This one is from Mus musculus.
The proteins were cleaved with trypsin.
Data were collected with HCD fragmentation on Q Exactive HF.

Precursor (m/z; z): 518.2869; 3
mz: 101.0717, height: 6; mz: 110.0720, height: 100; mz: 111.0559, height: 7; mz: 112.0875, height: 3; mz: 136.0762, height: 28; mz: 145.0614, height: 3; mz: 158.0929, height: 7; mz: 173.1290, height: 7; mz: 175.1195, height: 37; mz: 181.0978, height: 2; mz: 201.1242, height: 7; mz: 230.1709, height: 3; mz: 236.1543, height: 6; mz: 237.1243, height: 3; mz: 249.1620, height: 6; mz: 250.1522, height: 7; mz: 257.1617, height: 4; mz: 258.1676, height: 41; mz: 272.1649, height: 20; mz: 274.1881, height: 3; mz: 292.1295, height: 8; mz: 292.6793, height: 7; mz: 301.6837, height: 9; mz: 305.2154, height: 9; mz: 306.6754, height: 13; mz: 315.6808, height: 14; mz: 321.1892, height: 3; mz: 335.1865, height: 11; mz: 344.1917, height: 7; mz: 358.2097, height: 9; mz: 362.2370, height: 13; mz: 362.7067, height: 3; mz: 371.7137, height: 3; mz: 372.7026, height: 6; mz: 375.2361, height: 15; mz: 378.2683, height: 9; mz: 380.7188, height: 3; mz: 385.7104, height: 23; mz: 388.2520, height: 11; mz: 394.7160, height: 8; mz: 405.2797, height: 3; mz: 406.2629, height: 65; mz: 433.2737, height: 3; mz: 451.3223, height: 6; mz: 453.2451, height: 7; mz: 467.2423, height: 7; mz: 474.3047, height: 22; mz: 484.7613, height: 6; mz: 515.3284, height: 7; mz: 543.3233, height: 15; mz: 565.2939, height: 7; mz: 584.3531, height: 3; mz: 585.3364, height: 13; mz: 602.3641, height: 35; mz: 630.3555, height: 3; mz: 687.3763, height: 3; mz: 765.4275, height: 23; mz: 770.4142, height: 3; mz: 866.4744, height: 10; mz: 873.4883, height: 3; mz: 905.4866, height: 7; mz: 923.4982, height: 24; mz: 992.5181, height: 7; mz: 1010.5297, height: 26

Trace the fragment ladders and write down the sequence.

The precursor m/z of 518.2869 at charge 3+ translates to a neutral mass of 1551.839 Da.

y series, C-terminal end first, starting from the mass of water plus a proton (19.018):
y1 175.1195: +156.1017 = R
y2 274.1881: +99.0686 = V
y3 375.2361: +101.0480 = T
y4 474.3047: +99.0686 = V
y5 602.3641: +128.0594 = Q
y6 765.4275: +163.0634 = Y
y7 866.4744: +101.0469 = T
y8 923.4982: +57.0238 = G
y9 1010.5297: +87.0315 = S
Final y -> MH+: 542.32 = possibly H + T, after taking off the terminal +304.21

Stepping through the b ions from the N-terminus, beginning from a proton (1.007):
b1 406.2629: +405.2556 = T with the terminal +304.21
b2 543.3233: +137.0604 = H
b3 630.3555: +87.0322 = S
b4 687.3763: +57.0208 = G

For the matched peptide, (+304.21)-THSGTYQVTVR, the calculated mass is 1551.833 Da.

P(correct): 99%
Interpreted peaks: 175.12 y1, 274.19 y2, 375.24 y3, 474.30 y4, 602.36 y5, 301.68 y5(2+), 765.43 y6, 866.47 y7, 923.50 y8, 1010.53 y9, 406.26 b1, 543.32 b2, 272.16 b2(2+), 630.36 b3, 315.68 b3(2+), 687.38 b4, 344.19 b4(2+), 394.72 b5(2+), 158.09 y1-17, 257.16 y2-17, 358.21 y3-17, 584.35 y5-18, 585.34 y5-17, 292.68 y5-18(2+), 905.49 y8-18, 453.25 y8-18(2+), 992.52 y9-18, 565.29 y10-18(2+), 306.68 b3-18(2+), 335.19 b4-18(2+), 770.41 b5-18, 385.71 b5-18(2+), 467.24 b6-18(2+), 378.27 a1, 515.33 a2, 145.06 int SG, 173.13 int VT-28, 201.12 int VT, 292.13 int YQ, 101.07 Imm-Q, 110.07 Imm-H, 112.09 Imm-R-17, 136.08 Imm-Y, 305.22 tag ion